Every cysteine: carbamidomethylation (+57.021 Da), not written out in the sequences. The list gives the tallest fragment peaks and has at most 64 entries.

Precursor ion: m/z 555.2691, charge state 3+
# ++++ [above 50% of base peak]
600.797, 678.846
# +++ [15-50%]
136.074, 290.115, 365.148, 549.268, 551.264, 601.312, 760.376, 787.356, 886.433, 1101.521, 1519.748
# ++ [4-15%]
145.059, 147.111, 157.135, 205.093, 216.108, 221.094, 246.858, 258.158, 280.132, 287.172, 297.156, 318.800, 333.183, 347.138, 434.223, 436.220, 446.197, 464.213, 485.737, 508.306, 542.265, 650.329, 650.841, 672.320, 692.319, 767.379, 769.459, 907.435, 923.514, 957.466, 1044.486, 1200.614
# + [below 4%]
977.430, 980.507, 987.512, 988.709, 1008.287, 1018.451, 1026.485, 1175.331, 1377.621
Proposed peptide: GSYGVVGSAVDTHTGEK (almost certain)
Modified residues: none; Monoisotopic mass: 1662.7849 Da; Mass error: +0.3 ppm; Intensity explained: 82%; From protein: mitogen-activated protein kinase (CEY00_Acc21816, A0A2R6P341); Location: 236-252; Precursor neutral mass: 1662.785 Da
Identified fragments: 136.074 is immonium Y, 145.059 is b2, 147.111 is y1, 221.094 is internal YG, 280.132 is a3, 290.115 is b3-H2O, 333.183 is y3, 347.138 is b4-H2O, 365.148 is b4, 434.223 is y4, 436.220 is a5, 446.197 is b5-H2O, 464.213 is b5, 542.265 is y11-H2O++, 549.268 is p-H2O+++, 551.264 is y11++, 600.797 is y12++, 650.329 is y13++, 672.320 is y6, 678.846 is y14++, 760.376 is y15++, 787.356 is y7, 886.433 is y8, 957.466 is y9, 1026.485 is y10-H2O, 1044.486 is y10, 1101.521 is y11, 1519.748 is y15

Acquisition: Species sampled: Actinidia chinensis. Sample details: material: extracellular vesicles from pollen; treatment: germinated pollen; medium: germination medium (10% sucrose, boric acid, calcium nitrate). The peptides come from proteins digested with trypsin. The data come from TripleTOF 6600.